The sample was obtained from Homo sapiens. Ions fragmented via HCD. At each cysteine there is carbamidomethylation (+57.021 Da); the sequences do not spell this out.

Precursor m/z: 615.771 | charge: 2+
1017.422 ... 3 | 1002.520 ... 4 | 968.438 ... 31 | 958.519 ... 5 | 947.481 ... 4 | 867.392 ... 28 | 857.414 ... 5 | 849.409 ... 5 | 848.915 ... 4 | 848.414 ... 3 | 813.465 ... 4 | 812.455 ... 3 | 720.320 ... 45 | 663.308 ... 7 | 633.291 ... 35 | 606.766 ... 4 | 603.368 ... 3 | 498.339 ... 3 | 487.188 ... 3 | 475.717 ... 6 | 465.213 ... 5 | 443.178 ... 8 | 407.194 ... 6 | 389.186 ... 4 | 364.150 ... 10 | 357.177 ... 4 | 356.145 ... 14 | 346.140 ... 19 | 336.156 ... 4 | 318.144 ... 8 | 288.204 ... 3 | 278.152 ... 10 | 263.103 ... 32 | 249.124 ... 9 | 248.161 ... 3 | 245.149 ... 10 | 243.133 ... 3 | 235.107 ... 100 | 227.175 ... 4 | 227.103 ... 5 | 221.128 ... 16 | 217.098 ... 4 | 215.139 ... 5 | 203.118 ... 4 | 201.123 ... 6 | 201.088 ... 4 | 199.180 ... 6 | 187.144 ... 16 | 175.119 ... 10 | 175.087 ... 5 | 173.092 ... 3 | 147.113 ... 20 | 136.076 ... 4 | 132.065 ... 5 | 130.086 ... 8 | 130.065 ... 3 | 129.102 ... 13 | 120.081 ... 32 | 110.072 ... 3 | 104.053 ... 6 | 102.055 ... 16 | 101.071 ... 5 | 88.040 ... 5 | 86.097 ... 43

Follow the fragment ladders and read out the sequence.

The 2+ precursor ion, m/z 615.771, has neutral mass 1229.527 Da.

Start at 19.018 (water plus a proton) and follow the y series from the C-terminus:
y1 147.113: +128.095 = K
y2 278.152: +131.039 = M
y3 407.194: +129.042 = E
y5 633.291: +226.097 = a gap that may be E + P (this step gives no order)
y6 720.320: +87.029 = S
y7 867.392: +147.072 = F
y8 968.438: +101.046 = T
From the end of the y ladder to the whole peptide (MH+): 262.10 = a gap that may be D + F, or M + M (this step gives no order)

b ions, from the N-terminus, starting at a proton (1.007):
b2 263.103: +262.096 = a gap that may be D + F, or M + M (this step gives no order)
b3 364.150: +101.047 = T

Result: [262.096]TFS[226.097]EMK, incomplete where a mass is shown.

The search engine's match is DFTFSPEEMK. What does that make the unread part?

The gap of 262.096 is DF, calculated 262.095.
The gap of 226.097 is PE, calculated 226.095.
Whole peptide: calculated 1229.527 Da, measured 1229.527.

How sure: confident, 99%
Annotation: 147.113 y1, 278.152 y2, 407.194 y3, 633.291 y5, 720.320 y6, 867.392 y7, 968.438 y8, 263.103 b2, 364.150 b3, 129.102 y1-H2O, 130.086 y1-NH3, 389.186 y3-H2O, 475.717 y8-H2O++, 346.140 b3-H2O, 88.040 a1, 235.107 a2, 336.156 a3, 606.766 p-H2O++, 221.128 int. FT-CO, 227.103 int. PE, 249.124 int. FT, 356.145 int. PEE, 443.178 int. SPEE, 487.188 int. PEEM, 102.055 imm E, 104.053 imm M, 120.081 imm F